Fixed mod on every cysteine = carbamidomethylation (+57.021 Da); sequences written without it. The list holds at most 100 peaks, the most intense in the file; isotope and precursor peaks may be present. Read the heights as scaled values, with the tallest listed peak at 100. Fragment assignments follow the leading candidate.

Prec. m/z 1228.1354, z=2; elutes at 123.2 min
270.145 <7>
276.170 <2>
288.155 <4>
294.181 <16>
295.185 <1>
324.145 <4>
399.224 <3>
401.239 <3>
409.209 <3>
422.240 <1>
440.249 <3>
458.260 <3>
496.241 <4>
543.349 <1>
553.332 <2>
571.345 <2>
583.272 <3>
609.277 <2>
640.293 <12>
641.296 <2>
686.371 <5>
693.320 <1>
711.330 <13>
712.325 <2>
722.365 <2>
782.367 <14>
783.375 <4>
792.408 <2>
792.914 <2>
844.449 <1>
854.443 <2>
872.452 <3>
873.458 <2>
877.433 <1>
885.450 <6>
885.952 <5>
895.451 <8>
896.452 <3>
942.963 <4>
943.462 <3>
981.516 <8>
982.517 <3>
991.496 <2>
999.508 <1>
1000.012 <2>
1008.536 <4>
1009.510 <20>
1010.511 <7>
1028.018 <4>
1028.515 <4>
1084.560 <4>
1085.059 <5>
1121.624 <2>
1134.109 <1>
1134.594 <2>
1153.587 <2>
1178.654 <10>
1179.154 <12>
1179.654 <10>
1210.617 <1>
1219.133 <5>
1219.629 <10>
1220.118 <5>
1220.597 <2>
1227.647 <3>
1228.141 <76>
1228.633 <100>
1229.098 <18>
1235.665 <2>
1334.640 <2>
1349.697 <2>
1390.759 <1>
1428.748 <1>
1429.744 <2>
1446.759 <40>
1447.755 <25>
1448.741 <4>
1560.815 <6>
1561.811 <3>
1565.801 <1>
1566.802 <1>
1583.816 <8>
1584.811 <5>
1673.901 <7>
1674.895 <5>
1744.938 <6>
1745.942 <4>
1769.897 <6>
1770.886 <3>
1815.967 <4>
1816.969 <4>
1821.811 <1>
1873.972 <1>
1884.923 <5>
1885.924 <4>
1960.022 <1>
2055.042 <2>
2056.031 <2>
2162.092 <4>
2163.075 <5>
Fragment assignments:
294.18	y2 +FK
409.21	y3 +D
496.24	y4 +S
583.27	y5 +S
640.29	y6 +G
711.33	y7 +A
782.37	y8 +A
895.45	y9 +L
1008.54	y10 +L
1121.62	y11 +L
1235.67	y12 +N
1349.70	y13 +N
1446.76	y14 +P
1583.82	y15 +H
792.41	y15++
1769.90	y16 +W
885.45	y16++
1884.92	y17 +D
942.96	y17++
999.51	y18++ +I
2055.04	y19 +G
1028.02	y19++
1084.56	y20++ +L
288.16	b3 +STV
401.24	b4 +L
458.26	b5 +G
571.35	b6 +I
686.37	b7 +D
872.45	b8 +W
1009.51	b9 +H
1220.60	b11 +PN
1334.64	b12 +N
1560.82	b14 +LL
1673.90	b15 +L
1744.94	b16 +A
1815.97	b17 +A
1960.02	b19 +GS
2162.09	b21 +SD
276.17	y2-H2O
693.32	y7-H2O
877.43	y9-H2O
1428.75	y14-H2O
1565.80	y15-H2O
270.15	b3-H2O
440.25	b5-H2O
553.33	b6-H2O
854.44	b8-H2O
991.50	b9-H2O
543.35	a6
981.52	a9
1219.13	prec-H2O++
1219.63	prec-NH3++
1228.14	prec++
324.15	internal WH
399.22	internal LGID
295.19	y2 isotope
641.30	y6 isotope
783.38	y8 isotope
792.91	y15++ isotope
873.46	b8 isotope
885.95	y16++ isotope
896.45	y9 isotope
943.46	y17++ isotope
982.52	a9 isotope
1000.01	y18++ isotope
1010.51	b9 isotope
1028.52	y19++ isotope
1085.06	y20++ isotope
1228.63	prec++ isotope
1429.74	y14-H2O isotope
1447.76	y14 isotope
1561.81	b14 isotope
1566.80	y15-H2O isotope
1584.81	y15 isotope
1674.90	b15 isotope
1745.94	b16 isotope
1770.89	y16 isotope
1816.97	b17 isotope
1885.92	y17 isotope
2056.03	y19 isotope
What it could be:
1. STVLGIDWHPNNLLLAAGSSDFK [99%]
PTMs: none
Calculated mass: 2454.2543 Da
Intensity explained: 87%
Source protein: Actin-related protein 2/3 complex subunit (NEMVEDRAFT_v1g236117, A7SZA7)
Species: Nematostella vectensis
Order not shown by the fragments: S1-V3, F22-K23

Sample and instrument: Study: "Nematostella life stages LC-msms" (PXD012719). Species sampled: Nematostella vectensis. Protease: trypsin. Instrument: Q Exactive (fragmentation by HCD).